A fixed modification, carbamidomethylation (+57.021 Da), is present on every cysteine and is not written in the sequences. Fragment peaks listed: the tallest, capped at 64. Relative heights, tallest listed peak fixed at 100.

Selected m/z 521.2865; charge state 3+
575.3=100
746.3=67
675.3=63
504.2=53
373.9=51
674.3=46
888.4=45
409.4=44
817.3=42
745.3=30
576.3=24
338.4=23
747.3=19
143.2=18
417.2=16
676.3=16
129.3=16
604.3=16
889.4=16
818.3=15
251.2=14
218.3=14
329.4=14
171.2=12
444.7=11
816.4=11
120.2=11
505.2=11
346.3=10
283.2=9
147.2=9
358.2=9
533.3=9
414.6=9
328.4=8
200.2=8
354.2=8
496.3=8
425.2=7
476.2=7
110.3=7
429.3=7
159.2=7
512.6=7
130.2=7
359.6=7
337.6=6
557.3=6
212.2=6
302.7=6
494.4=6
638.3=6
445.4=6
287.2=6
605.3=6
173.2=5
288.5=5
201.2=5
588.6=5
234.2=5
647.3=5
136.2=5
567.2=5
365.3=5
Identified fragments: 147.2 is y1, 346.3 is y3, 417.2 is y4, 504.2 is y5, 575.3 is y6, 674.3 is y7, 745.3 is y8, 816.4 is y9, 251.2 is b2, 533.3 is b5, 604.3 is b6, 302.7 is b6++, 675.3 is b7, 338.4 is b7++, 746.3 is b8, 373.9 is b8++, 817.3 is b9, 409.4 is b9++, 888.4 is b10, 494.4 is b11++, 557.3 is y6-H2O, 444.7 is b10++ or y10++, 576.3 is y6 13C, 605.3 is b6 13C, 676.3 is b7 13C, 747.3 is b8 13C, 818.3 is b9 13C, 889.4 is b10 13C
Match: LHPNAAAAAAVASAQAK
Match probability: 0.99
PTMs: none | Chemical formula: C67H112N22O21 | Monoisotopic mass: 1560.8372 Da | Share of listed intensity explained: 73% | Bond coverage: 12 of 16 | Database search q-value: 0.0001 | From protein: Homeotic protein female sterile (fs(1)h, P13709) | Location: 1611-1627 | Species: Drosophila melanogaster | Observed mass: 1560.838 Da

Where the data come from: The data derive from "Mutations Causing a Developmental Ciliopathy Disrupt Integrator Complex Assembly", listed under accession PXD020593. The study covers Drosophila melanogaster and Homo sapiens. Conditions of this sample: strain: S2. Cleaved with trypsin. The data come from Orbitrap Fusion. Fragments were measured at unit resolution, so match them within 0.5 m/z.